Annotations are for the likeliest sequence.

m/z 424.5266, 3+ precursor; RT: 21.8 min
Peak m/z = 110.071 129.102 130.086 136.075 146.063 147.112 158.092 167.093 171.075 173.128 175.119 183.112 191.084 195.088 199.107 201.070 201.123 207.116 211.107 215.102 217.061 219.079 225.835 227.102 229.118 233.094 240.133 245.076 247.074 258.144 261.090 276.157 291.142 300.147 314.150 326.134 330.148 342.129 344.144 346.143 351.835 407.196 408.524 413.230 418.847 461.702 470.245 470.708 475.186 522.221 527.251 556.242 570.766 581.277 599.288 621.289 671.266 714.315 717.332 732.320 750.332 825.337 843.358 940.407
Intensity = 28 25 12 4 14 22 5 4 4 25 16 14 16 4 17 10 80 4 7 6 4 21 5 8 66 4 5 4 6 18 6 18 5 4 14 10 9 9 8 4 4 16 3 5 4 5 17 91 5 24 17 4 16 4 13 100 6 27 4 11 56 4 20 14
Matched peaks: 175.119 -> y1 +R, 207.116 -> y3^2+ +HT, 470.245 -> y4 +G, 599.288 -> y5 +E, 300.147 -> y5^2+, 714.315 -> y6 +D, 843.358 -> y7 +E, 940.407 -> y8 +P, 470.708 -> y8^2+, 527.251 -> y9^2+ +L, 351.835 -> y9^3+, 570.766 -> y10^2+ +S, 219.079 -> b2 +MS, 158.092 -> y1-17, 581.277 -> y5-18, 291.142 -> y5-18^2+, 461.702 -> y8-18^2+, 201.070 -> b2-18, 314.150 -> b3-18, 191.084 -> a2, 418.847 -> prec-17^3+, 342.129 -> int PED, 110.071 -> immonium H
Interpretation: MSLPEDEGHTR
Assignment confidence: 99%
Mods: none; Formula: C51H82N16O20S; Precursor error: -2.5 ppm; Matched intensity: 36%; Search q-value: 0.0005; Protein match: Bromodomain-containing protein 7 (BRD7, Q9NPI1); Position in protein: 481-491; Observed mass: 1270.558 Da; Termini: one end was not made by the enzyme; Residues whose order the peaks leave open: H9-T10

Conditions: The sample was sourced from Homo sapiens. Structural study of the recombinant 13-subunit human PBAF chromatin remodeling complex bound to an in vitro acetylated nucleosome in the ADP-BeF3 state. Cross-linking mass spectrometry of the PBAF-nucleosome complex supported cryo-EM model building; the three runs are repeat injections of one cross-linked sample. Experimental condition: strain: Expi293F; material: purified recombinant PBAF complex bound to acetylated nucleosome; treatment: DSS cross-linking with ADP-BeF3. Peptides were produced with trypsin as the protease. The instrument in this experiment was Q Exactive; ions were fragmented by HCD.